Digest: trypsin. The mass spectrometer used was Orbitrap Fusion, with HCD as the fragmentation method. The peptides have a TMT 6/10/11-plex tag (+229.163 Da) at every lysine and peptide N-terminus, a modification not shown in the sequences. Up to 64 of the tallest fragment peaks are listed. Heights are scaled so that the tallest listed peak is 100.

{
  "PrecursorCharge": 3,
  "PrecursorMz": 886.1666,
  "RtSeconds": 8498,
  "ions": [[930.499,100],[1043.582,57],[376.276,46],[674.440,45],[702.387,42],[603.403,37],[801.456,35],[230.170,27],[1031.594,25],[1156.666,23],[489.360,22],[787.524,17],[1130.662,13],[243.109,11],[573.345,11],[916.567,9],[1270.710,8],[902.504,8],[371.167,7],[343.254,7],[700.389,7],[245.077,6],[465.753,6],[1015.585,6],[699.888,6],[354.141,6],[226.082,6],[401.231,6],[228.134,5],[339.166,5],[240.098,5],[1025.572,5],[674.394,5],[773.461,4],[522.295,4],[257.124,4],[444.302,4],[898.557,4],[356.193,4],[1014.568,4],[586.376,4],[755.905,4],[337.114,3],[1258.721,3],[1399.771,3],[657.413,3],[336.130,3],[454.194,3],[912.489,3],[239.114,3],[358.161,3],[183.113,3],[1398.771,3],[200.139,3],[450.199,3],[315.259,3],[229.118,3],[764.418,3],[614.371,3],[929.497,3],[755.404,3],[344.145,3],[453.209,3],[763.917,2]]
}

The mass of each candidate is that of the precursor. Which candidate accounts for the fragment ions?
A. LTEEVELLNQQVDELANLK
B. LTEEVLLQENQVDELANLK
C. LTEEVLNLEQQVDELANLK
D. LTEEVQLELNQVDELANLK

A - LTEEVELLNQQVDELANLK.

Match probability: 0.99
What each peak is: [(930.499, "b6"), (1043.582, "b7"), (376.276, "y1"), (674.440, "y4"), (702.387, "b4"), (603.403, "y3"), (801.456, "b5"), (230.170, "cleaved tag"), (1031.594, "y7"), (1156.666, "b8"), (489.360, "y2"), (787.524, "y5"), (1130.662, "y8"), (243.109, "int NQ"), (573.345, "b3"), (916.567, "y6"), (1270.710, "b9"), (902.504, "a6"), (371.167, "int NQQ"), (343.254, "b1"), (245.077, "int DE"), (1015.585, "a7"), (228.134, "int LN"), (1025.572, "b7-H2O"), (674.394, "a4"), (773.461, "a5"), (257.124, "int QQ"), (444.302, "b2"), (898.557, "y6-H2O"), (356.193, "int LNQ"), (1014.568, "y7-NH3"), (586.376, "y3-NH3"), (1258.721, "y9"), (1399.771, "b10 isotope"), (657.413, "y4-NH3"), (912.489, "b6-H2O"), (358.161, "int EEV"), (1398.771, "b10"), (200.139, "int LN-CO"), (315.259, "a1"), (229.118, "int EV"), (344.145, "int VDE")]